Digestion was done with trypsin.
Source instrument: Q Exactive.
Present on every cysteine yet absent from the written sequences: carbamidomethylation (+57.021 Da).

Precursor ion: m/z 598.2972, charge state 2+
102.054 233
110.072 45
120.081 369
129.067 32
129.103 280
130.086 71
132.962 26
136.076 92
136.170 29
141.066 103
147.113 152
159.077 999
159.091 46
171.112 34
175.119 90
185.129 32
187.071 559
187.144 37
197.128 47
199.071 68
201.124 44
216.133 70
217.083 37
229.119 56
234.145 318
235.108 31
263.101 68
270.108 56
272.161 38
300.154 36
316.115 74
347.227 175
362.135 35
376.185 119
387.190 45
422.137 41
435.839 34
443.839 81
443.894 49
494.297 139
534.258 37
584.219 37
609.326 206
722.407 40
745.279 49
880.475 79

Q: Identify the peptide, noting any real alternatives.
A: {"DAESALDFLSK": "very high"}

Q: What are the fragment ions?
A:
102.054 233 immonium E
110.072 45 ?
120.081 369 immonium F
129.067 32 ?
129.103 280 y1-H2O
130.086 71 y1-NH3
132.962 26 ?
136.076 92 ?
136.170 29 ?
141.066 103 ?
147.113 152 y1
159.077 999 a2
159.091 46 ?
171.112 34 ?
175.119 90 ?
185.129 32 AL internal
187.071 559 b2
187.144 37 ?
197.128 47 ?
199.071 68 ES-H2O internal
201.124 44 LS internal
216.133 70 y2-H2O
217.083 37 ES internal
229.119 56 LD internal
234.145 318 y2
235.108 31 DF-CO internal
263.101 68 DF internal
270.108 56 ?
272.161 38 SAL internal
300.154 36 ALD internal
316.115 74 b3
347.227 175 y3
362.135 35 ?
376.185 119 LDF internal
387.190 45 SALD internal
422.137 41 ?
435.839 34 ?
443.839 81 ?
443.894 49 ?
494.297 139 y4
534.258 37 ?
584.219 37 ?
609.326 206 y5
722.407 40 y6
745.279 49 ?
880.475 79 y8

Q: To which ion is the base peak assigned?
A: The ion a2 gives the peak at m/z 159.077; it corresponds to the first 2 residues (DA), charge 1+, minus CO.

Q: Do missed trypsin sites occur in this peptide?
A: No, none.